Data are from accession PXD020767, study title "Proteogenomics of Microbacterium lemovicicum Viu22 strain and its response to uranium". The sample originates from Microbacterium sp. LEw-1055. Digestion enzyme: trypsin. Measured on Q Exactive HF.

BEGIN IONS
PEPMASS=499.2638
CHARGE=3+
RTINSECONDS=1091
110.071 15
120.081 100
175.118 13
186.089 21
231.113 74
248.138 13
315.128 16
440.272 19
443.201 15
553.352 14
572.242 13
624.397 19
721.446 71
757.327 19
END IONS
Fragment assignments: 120.081 (Imm-F), 721.446 (y6+), 186.089 (AN internal), 624.397 (y5+), 440.272 (y3+), 757.327 (b7-H2O+), 315.128 (ANE internal), 443.201 (b4-H2O+), 110.071 (Imm-H), 553.352 (y4+), 248.138 (a2+), 572.242 (b5-H2O+)
Assignment: QFANEANPAIHRK
Certainty: 0.90
PTMs: none | Molecular formula: C65H102N22O19 | Calculated monoisotopic mass: 1494.7692 Da | Mass error: +0.3 ppm | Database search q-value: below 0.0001 | Residues whose order the peaks leave open: Q1-N7, H11-K13